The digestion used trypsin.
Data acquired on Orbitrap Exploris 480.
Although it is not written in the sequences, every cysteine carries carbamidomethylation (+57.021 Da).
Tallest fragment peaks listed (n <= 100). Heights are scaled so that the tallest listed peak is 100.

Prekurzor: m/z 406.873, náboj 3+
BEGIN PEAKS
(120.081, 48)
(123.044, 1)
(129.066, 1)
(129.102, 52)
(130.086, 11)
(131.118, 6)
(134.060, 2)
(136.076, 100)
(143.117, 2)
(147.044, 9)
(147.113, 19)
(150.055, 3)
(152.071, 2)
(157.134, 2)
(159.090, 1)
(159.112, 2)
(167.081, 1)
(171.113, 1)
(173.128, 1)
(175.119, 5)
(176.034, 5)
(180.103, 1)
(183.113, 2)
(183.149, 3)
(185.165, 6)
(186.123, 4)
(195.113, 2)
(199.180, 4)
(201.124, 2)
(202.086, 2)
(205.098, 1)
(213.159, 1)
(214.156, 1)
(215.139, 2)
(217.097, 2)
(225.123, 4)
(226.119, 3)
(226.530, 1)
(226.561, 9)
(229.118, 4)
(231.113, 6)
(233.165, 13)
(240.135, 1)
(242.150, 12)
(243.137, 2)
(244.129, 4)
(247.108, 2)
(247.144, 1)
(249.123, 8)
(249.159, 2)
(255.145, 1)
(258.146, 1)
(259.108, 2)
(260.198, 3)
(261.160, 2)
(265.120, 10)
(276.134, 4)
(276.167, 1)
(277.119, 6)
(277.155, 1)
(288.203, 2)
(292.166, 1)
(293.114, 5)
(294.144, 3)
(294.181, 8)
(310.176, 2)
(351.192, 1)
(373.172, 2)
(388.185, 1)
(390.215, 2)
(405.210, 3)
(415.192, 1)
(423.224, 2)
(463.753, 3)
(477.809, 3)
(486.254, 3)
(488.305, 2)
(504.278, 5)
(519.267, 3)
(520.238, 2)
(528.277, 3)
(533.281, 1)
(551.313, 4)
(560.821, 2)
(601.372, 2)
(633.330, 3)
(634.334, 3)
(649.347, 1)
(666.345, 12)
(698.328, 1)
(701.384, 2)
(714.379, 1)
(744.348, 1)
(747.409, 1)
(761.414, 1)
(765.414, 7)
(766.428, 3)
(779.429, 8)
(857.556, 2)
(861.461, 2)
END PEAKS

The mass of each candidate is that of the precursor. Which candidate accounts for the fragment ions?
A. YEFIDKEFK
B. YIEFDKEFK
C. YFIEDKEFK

The answer is A. The b and y ions that match come to 11 for A, 8 for B and 7 for C.

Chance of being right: 0.99
Fragment annotation: 120.081 Imm-F, 129.102 y1-H2O, 130.086 y1-NH3, 136.076 Imm-Y, 147.113 y1, 201.124 int. ID-CO, 229.118 int. ID, 233.165 int. FI-CO, 240.135 int. KE-H2O, 244.129 int. DK, 249.123 int. EF-CO, 258.146 int. KE, 259.108 int. EF-H2O, 261.160 int. FI, 265.120 a2, 276.167 y4++, 277.119 int. EF, 277.155 y2-NH3, 293.114 b2, 294.181 y2, 373.172 int. DKE, 390.215 y6++, 405.210 y3-H2O, 423.224 y3, 463.753 y7++, 486.254 int. IDKE, 519.267 y8-H2O++, 520.238 int. DKEF, 528.277 y8++, 551.313 y4, 666.345 y5, 761.414 y6-H2O, 779.429 y6